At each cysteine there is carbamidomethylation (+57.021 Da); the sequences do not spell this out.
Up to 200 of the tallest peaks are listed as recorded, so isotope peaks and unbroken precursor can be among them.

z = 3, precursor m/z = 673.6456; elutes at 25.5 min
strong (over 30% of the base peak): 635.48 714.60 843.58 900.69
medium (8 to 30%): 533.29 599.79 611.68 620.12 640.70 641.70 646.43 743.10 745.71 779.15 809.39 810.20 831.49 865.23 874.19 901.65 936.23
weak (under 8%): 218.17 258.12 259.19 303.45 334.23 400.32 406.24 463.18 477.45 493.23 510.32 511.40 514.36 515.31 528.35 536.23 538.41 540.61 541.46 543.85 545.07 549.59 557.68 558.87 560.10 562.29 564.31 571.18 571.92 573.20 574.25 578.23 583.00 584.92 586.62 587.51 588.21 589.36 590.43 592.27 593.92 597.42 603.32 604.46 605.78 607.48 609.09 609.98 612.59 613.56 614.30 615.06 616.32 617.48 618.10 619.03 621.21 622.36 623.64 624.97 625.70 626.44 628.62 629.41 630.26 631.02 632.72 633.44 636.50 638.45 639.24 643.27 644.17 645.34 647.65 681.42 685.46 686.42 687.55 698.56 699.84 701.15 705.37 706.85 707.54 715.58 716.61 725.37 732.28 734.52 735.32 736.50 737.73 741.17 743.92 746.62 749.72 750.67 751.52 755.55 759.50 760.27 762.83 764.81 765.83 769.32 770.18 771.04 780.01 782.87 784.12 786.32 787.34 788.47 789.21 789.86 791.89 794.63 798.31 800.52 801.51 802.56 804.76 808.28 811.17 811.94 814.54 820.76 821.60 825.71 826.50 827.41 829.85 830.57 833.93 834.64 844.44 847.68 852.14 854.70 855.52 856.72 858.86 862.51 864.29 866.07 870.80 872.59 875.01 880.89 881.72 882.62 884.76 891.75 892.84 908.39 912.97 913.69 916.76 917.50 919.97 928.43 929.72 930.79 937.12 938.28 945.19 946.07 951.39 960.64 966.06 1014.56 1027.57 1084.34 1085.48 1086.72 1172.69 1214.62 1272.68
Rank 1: VSM(+15.99)EESAPPSGSPRESVEK
Assignment confidence: highly likely, 90%
Molecular formula: C82H135N23O34S
Theoretical neutral mass: 2017.9262 Da
Mass error: -5.6 ppm
Cleavages seen: 5 of 18
Precursor neutral mass: 2017.915 Da
Order not shown by the fragments: S6-A7, P8-K19
Assigned peaks: b5 = 592.27 | y17(3+) = 611.68 | y12(2+) = 635.48 | y18(3+) = 640.70 | y14(2+) = 714.60 | y15(2+) or b15(2+) = 779.15 | y16(2+) = 843.58

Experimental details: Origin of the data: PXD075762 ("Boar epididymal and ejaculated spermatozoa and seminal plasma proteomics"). The origin of the sample is Sus scrofa domesticus. Conditions of this sample: strain: Pietrain; material: ejaculated spermatozoa; health: mature fertile; fraction: gel band 3; extract: SDS extraction, SDS-PAGE in-gel tryptic digest. The proteins had been digested by trypsin. Recorded with CID fragmentation (instrument: LTQ Orbitrap Velos). Expect fragment mass errors of up to 0.5 m/z.